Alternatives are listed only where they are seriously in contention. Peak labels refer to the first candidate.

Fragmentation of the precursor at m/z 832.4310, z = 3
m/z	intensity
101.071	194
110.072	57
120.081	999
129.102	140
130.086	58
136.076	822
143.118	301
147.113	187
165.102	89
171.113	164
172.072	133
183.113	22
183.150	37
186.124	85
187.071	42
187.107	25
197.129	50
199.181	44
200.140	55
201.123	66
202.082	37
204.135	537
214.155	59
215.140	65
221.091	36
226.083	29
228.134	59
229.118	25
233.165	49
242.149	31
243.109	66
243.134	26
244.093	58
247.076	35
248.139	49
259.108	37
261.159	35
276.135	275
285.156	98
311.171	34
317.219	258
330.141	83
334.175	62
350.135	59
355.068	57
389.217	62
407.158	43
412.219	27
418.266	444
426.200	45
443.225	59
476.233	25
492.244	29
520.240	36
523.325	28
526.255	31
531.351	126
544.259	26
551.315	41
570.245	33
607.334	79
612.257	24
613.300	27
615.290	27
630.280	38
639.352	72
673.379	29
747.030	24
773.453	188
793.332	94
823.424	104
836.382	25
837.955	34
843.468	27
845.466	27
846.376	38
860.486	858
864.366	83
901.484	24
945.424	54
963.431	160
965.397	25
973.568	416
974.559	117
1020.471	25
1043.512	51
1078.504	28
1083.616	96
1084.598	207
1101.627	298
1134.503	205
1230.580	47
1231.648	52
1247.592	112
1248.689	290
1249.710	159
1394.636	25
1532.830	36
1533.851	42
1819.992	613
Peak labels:
y(1) +K 147.113
y(2) +G 204.135
y(3) +L 317.219
y(4) +T 418.266
y(5) +I 531.351
y(7) +NQ 773.453
y(8) +S 860.486
y(9) +I 973.568
y(10) +Q 1101.627
y(10)²⁺ 551.315
y(11) +F 1248.689
y(14) +GNI 1532.830
b(2) +GI 171.113
b(3) +Y 334.175
b(5) +GE 520.240
b(8) +GSE 793.332
b(9) +A 864.366
b(10) +V 963.431
b(11) +G 1020.471
b(12) +N 1134.503
b(13) +I 1247.592
y(1)-H2O 129.102
y(1)-NH3 130.086
y(2)-H2O 186.124
y(2)-NH3 187.107
y(4)-NH3²⁺ 201.123
y(8)-NH3 843.468
y(10)-H2O 1083.616
y(10)-NH3 1084.598
b(10)-H2O 945.424
b(13)-NH3 1230.580
a(2) 143.118
a(5) 492.244
a(9) 836.382
GN internal 172.072
GE internal 187.071
IT-H2O internal 197.129
NI-CO internal 200.140
SN internal 202.082
QI-CO internal 214.155
IT internal 215.140
YG internal 221.091
GEG-H2O internal 226.083
NI internal 228.134
IF-CO internal 233.165
QI internal 242.149
NQ internal 243.109
GEG internal 244.093
FQ-CO internal 248.139
IF internal 261.159
FQ internal 276.135
GNI internal 285.156
SNQ internal 330.141
YGE internal 350.135
IFQ internal 389.217
YGEG internal 407.158
QISN internal 443.225
imm(Q) 101.071
imm(F) 120.081
imm(Y) 136.076
Candidates:
#1 GIYGEGSEAVGNIFQISNQITLGK - 99%
PTMs: none; Intensity explained: 80%; Cleavages seen: 18 of 23; Source protein: Protein-arginine kinase (mcsB, P37570); Species: Bacillus subtilis; Precursor neutral mass: 2494.271 Da; Residues whose order the peaks leave open: G1-I2, G4-E5, G6-E8, N18-Q19

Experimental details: Species: Bacillus subtilis subsp. subtilis str. 168. Digestion: trypsin. Acquisition was done on Q Exactive.